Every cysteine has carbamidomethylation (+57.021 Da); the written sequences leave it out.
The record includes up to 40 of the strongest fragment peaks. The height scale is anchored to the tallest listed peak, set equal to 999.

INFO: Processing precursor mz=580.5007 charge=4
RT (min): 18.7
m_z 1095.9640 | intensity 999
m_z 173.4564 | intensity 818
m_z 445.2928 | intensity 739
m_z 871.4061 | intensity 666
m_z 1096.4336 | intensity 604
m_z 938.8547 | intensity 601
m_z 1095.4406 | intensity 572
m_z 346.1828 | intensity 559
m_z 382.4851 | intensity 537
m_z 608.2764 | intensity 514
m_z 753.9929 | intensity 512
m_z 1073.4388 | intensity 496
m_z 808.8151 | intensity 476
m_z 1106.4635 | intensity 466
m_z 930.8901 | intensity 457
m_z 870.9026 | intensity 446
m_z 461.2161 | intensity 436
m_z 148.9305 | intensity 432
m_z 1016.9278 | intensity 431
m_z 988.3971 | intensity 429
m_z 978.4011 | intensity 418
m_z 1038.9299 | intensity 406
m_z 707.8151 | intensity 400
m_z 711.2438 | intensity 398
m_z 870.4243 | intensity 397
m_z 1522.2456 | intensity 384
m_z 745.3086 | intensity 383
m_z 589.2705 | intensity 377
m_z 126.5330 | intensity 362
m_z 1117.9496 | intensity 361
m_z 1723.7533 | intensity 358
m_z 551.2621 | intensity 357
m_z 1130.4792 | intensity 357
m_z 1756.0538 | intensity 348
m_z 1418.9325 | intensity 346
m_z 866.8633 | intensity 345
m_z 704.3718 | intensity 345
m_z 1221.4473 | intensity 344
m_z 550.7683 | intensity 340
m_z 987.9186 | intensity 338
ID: ASLRDSGHGDSDQADSDQDTNK, fairly high
Calculated mass: 2317.9643 Da; Explained intensity: 32%; Source protein: Protocadherin 17 (Pcdh17, Q5HZI5); Protein positions: 883-904; Precursor neutral mass: 2317.974 Da; Order not fixed by the main ion series: A1-R4, D5-G7, H8-S11, Q13-A14, D15-D17, T20-N21
Fragment assignments: 346.1828 is z3, 445.2928 is c4, 461.2161 is z4, 550.7683 is c11++, 589.2705 is z5, 608.2764 is c12++, 704.3718 is c7, 707.8151 is c14++, 808.8151 is z15++, 978.4011 is z9+H, 987.9186 is c19++, 1095.4406 is c21++, 1106.4635 is z10+H

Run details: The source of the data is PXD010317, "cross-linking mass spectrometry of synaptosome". The biological material was derived from Mus musculus. Sample conditions: run type: fraction series; strain: C57BL/6; material: cerebellum; extract: synaptosome fraction; treatment: DSSO cross-linking; fraction: SCX fraction 17. Digestion protease: trypsin. These are ETD spectra acquired on LTQ Orbitrap Elite.